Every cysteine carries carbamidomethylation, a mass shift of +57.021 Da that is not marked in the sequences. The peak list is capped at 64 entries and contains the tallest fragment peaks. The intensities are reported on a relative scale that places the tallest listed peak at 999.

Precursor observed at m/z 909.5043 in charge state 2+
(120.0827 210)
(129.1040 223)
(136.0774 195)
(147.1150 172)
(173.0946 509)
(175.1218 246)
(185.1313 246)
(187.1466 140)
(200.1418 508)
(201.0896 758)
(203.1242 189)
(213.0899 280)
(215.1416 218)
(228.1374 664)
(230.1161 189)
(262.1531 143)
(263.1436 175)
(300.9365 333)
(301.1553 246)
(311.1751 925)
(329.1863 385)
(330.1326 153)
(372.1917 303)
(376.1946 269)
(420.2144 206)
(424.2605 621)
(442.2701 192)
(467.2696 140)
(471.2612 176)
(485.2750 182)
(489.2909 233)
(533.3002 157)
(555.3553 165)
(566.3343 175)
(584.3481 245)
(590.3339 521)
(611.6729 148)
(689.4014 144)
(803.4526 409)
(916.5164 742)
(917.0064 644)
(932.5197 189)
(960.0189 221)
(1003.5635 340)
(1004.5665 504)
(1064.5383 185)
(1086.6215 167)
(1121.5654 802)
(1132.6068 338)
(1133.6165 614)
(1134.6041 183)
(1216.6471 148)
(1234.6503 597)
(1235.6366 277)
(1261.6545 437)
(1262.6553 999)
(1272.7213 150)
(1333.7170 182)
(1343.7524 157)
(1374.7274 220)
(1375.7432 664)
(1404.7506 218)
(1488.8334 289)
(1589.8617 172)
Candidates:
* IATQAVLGSAEMLLASDK [99%]
Modifications: none; Elemental formula: C78H136N20O27S; Mass error: +18.5 ppm; Intensity explained: 19%; Stretches of unproven order: I1-A2, T3-Q4, S9-L13, A15-D17
Peak annotations:
129.1040 y1-H2O
147.1150 y1
185.1313 b2
420.2144 y4
467.2696 b5-H2O
485.2750 b5
533.3002 y5
566.3343 b6-H2O
584.3481 b6
1064.5383 y10
1121.5654 y11
1216.6471 y12-H2O
1234.6503 y12
1333.7170 y13
1404.7506 y14

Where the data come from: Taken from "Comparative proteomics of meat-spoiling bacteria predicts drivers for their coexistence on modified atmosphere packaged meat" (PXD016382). Sample conditions: material: bacterial cells; medium: meat simulation medium; time: exponential growth phase. enzyme=trypsin. Fragmentation was carried out by HCD, with Q Exactive HF-X as the instrument.